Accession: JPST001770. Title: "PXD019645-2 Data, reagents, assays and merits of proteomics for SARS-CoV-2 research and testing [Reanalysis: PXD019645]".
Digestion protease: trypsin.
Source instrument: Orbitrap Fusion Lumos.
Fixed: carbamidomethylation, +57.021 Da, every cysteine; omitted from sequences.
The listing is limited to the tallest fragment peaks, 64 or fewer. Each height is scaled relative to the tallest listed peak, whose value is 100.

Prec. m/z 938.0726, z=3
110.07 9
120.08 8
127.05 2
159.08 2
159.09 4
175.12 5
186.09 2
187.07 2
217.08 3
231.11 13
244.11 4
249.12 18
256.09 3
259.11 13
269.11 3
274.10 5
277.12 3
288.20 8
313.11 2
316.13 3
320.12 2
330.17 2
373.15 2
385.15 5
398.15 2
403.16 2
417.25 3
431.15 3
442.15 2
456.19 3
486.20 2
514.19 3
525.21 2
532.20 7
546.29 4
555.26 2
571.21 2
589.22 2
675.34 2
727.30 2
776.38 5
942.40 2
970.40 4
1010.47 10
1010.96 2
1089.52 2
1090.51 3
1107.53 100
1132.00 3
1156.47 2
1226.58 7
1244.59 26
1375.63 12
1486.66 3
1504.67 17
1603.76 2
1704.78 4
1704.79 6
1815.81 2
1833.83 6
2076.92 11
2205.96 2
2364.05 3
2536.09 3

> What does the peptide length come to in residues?
The peptide has 24 residues.

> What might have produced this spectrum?
EFGDTGEGWETVEMHPAYTEEELR
Assignment confidence: 99%

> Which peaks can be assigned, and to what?
y9+ at 1107.53, y10+ at 1244.59, a2+ at 249.12, y12+ at 1504.67, b2-H2O+ at 259.11, y11+ at 1375.63, y17+ at 2076.92, y8+ at 1010.47, H immonium at 110.07, y2+ at 288.20, F immonium at 120.08, b5-H2O+ at 532.20, y10-H2O+ at 1226.58, y14+ at 1704.79, y15+ at 1833.83, y6+ at 776.38, y1+ at 175.12, internal-GDT at 274.10, y4+ at 546.29, W immonium at 159.09, internal-GW at 244.11, y12-H2O+ at 1486.66, internal-GDT-H2O at 256.09, b4-H2O+ at 431.15, y19++ at 1132.00, internal-MH at 269.11, y20+ at 2364.05, internal-DT at 217.08, b3-H2O+ at 316.13, y9-NH3+ at 1090.51, b2+ at 277.12, y3+ at 417.25, y22+ at 2536.09, internal-EMH at 398.15, internal-GE at 187.07, b6-H2O+ at 589.22, internal-EGW at 373.15, y15-H2O+ at 1815.81, internal-TG at 159.08, internal-FGD at 320.12, y18+ at 2205.96, internal-ETV at 330.17, y9-H2O+ at 1089.52

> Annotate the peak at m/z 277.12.
The m/z 277.12 peak is b2+, meaning the first 2 residues (EF), charge 1+.

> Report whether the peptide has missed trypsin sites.
Missed cleavages: none.